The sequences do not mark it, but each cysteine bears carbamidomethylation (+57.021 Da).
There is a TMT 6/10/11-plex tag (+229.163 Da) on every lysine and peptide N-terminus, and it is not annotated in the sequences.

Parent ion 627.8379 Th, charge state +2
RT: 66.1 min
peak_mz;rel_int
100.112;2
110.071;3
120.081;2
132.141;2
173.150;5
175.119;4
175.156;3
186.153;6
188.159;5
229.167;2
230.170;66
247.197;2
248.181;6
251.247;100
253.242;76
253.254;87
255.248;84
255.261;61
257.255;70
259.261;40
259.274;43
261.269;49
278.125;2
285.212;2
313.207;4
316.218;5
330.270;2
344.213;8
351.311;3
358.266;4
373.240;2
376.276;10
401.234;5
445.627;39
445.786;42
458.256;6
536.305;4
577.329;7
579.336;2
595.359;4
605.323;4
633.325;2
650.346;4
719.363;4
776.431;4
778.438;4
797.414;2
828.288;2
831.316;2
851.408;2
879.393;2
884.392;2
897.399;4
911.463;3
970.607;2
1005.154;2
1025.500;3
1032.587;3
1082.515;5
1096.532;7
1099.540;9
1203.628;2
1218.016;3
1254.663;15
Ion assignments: 376.276 [y1+ +K], 536.305 [y2+ +C], 650.346 [y3+ +N], 797.414 [y4+ +F], 911.463 [y6+ +GG], 344.213 [b1+ +N], 401.234 [b2+ +G], 458.256 [b3+ +G], 605.323 [b4+ +F], 719.363 [b5+ +N], 879.393 [b6+ +C], 358.266 [y1-H2O+], 633.325 [y3-NH3+], 316.218 [a1+], 373.240 [a2+], 577.329 [a4+], 1254.663 [prec+], 120.081 [imm F], 230.170 [cleaved tag]
Top candidate: NGGFNCK - 90%
Modifications: only the fixed ones | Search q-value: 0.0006 | Organism: Mytilus galloprovincialis | Observed mass: 1253.661 Da | Order taken from the database: none

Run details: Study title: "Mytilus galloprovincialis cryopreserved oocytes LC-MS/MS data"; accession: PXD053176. Material from Mytilus galloprovincialis was analysed. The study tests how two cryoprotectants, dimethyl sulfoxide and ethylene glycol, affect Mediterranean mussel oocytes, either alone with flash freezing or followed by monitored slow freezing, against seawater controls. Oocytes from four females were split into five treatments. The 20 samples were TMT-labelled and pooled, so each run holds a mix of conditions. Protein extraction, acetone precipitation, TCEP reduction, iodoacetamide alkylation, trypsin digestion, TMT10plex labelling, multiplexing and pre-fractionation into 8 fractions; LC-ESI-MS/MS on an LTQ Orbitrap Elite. The proteins had been digested by trypsin. Measurements were performed with LTQ Orbitrap Elite as the instrument.